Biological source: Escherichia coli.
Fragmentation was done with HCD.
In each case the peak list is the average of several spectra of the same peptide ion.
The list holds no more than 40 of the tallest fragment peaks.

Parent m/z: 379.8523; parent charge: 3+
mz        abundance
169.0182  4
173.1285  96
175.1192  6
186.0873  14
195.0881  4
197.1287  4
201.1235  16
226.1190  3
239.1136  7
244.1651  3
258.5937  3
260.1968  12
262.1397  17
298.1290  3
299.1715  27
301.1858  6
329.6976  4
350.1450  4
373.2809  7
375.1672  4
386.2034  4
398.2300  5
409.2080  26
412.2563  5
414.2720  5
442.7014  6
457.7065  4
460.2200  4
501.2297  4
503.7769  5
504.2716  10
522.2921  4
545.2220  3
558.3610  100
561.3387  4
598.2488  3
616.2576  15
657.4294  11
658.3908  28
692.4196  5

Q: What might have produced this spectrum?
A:
- AKDADDLFDK, high

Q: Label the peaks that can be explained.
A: y3 (409.2080) | y2 (262.1397) | b6 (616.2576) | b4 (386.2034) | y4 (522.2921) | b5 (501.2297) | b6-H2O (598.2488)

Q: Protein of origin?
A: Antitoxin DinJ (dinJ, Q47150), residues 74 to 83.